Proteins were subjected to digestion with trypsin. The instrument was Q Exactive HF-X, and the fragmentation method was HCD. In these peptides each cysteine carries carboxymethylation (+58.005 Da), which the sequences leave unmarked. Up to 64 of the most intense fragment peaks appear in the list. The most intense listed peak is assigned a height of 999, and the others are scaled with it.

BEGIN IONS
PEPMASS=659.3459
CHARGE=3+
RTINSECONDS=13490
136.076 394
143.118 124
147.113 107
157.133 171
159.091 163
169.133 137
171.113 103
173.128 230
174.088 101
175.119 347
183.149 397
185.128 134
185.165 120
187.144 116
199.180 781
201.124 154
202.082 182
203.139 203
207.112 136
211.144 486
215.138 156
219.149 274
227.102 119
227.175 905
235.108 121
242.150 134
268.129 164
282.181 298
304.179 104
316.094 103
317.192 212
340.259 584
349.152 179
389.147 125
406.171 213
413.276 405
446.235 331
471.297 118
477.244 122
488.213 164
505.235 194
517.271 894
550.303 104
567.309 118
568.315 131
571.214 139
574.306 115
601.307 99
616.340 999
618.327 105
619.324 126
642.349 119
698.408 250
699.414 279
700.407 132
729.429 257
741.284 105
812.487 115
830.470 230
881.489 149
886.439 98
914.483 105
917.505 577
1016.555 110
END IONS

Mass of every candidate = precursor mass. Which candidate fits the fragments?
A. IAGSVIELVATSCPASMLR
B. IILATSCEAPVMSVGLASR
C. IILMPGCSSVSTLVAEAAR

Candidate C. Matched b and y ion counts: 3 for A, 4 for B and 11 for C.

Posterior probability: 0.99
Fragment assignments:
int(VA-CO) 143.118
int(VA) 171.113
y1 175.119
int(TL-CO) 187.144
a2 199.180
int(TL) 215.138
b2 227.175
int(PGC) 316.094
y3 317.192
b3 340.259
y4 446.235
b4 471.297
y5 517.271
y6 616.340
y7 729.429
y8 830.470
y9 917.505